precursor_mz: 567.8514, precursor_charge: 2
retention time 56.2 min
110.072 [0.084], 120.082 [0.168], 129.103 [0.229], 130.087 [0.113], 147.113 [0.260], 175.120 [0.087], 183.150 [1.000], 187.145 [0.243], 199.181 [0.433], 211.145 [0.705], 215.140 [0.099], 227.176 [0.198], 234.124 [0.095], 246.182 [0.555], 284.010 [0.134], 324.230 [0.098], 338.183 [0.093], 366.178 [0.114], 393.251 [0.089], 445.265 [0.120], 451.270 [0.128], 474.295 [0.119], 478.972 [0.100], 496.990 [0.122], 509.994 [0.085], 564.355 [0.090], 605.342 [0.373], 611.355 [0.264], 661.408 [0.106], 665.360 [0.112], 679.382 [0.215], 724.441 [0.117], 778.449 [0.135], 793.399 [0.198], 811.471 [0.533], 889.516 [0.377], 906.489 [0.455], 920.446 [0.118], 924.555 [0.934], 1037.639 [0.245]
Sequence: PLLSLHLDVK
Estimated confidence: 99%
Elemental formula: C53H91N13O14
Monoisotopic mass: 1133.6808 Da
Precursor error: +6.5 ppm
Share of listed intensity explained: 71%
Protein match: COMM domain-containing protein 8 (COMMD8, Q9NX08)
Protein positions: 139-148
Protein's organism: Homo sapiens
Identified fragments:
147.11  y1
246.18  y2
474.30  y4
611.36  y5
724.44  y6
811.47  y7
924.56  y8
1037.64  y9
211.15  b2
324.23  b3
661.41  b6
889.52  b8
445.27  b8 2+
129.10  y1-H2O
130.09  y1-NH3
393.25  b4-H2O
183.15  a2
199.18  int(LL-CO)
227.18  int(LL)
338.18  int(SLH)
366.18  int(HLD)
451.27  int(LSLH)
110.07  immonium H

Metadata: The sample derives from Homo sapiens. Peptide fragmentation: HCD.